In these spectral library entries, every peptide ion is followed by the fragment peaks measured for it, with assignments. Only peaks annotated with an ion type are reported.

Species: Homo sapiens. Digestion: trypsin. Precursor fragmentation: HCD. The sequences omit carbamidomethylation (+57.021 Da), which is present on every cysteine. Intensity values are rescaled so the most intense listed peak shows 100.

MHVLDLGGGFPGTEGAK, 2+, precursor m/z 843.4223
#1 '110.072' '7' immonium H
#2 '120.082' '3' immonium F
#3 '129.103' '4' y1-H2O
#4 '147.114' '5' y1
#5 '209.141' '3' HV-CO internal
#6 '237.135' '5' HV internal
#7 '241.113' '7' a2
#8 '269.107' '100' b2
#9 '275.173' '8' y3
#10 '350.165' '5' b3-H2O
#11 '368.176' '82' b3
#12 '385.172' '3' PGTE internal
#13 '404.216' '5' y4
#14 '453.263' '3' a4
#15 '465.246' '3' HVLD internal
#16 '481.261' '11' b4
#17 '505.262' '4' y5
#18 '513.232' '2' PGTEGA internal
#19 '596.288' '26' b5
#20 '641.327' '7' y7-H2O
#21 '659.338' '60' y7
#22 '709.373' '18' b6
#23 '766.392' '7' b7
#24 '777.902' '7' y16(2+)
#25 '778.402' '7' y16(2+) 13C
#26 '806.409' '6' y8
#27 '863.431' '7' y9
#28 '880.435' '4' b9
#29 '920.450' '16' y10
#30 '977.471' '45' y11
#31 '999.511' '4' a10
#32 '1027.505' '11' b10
#33 '1090.557' '27' y12
#34 '1205.584' '27' y13
#35 '1300.649' '2' y14-H2O
#36 '1318.669' '35' y14
#37 '1417.739' '25' y15
Confidence: 99%